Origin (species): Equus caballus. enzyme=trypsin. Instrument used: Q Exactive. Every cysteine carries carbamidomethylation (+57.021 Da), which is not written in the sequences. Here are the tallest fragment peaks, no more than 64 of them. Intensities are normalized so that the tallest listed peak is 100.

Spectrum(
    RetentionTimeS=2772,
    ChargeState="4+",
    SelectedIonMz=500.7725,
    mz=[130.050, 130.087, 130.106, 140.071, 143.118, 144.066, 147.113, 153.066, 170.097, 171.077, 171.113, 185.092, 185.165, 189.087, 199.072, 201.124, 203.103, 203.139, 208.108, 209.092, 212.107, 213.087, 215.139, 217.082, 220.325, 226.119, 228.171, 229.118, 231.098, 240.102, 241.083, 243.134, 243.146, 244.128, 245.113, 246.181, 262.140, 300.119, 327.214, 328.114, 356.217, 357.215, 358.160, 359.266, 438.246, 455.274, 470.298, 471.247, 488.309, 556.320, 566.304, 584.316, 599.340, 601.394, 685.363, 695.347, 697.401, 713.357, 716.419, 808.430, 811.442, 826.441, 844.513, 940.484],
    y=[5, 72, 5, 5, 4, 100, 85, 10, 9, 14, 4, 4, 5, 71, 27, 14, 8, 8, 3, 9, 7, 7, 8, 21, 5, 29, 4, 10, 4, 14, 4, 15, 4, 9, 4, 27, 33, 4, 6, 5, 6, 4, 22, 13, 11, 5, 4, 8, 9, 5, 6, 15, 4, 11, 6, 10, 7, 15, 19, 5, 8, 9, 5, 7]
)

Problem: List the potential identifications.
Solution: DTEGLRQELNKDLELVK [0.99]

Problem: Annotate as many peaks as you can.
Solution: y1-17 130.087 | internal GL-28 143.118 | y1 147.113 | internal GL 171.113 | a2 189.087 | b2-18 199.072 | internal DL-28 201.124 | internal TE-28 203.103 | internal TE-18 213.087 | internal EL-28 215.139 | b2 217.082 | y2-18 228.171 | internal DL 229.118 | internal TE 231.098 | internal EL 243.134 | internal NK 243.146 | internal KD 244.128 | y2 246.181 | internal GLR 327.214 | b3-18 328.114 | internal LEL 356.217 | internal KDL 357.215 | internal DLE 358.160 | y3 359.266 | internal GLRQ 455.274 | y4-18 470.298 | internal DLEL 471.247 | y4 488.309 | y5 601.394 | y6 716.419 | y7 844.513

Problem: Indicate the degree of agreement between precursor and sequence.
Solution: Calc. m/z 500.7719, error +1.2 ppm.

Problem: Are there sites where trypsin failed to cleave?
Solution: The sequence shows 2: after R6 and K11.

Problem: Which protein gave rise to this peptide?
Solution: Apolipoprotein A-I (APOA1, A0A9L0RR06), residues 101 to 117.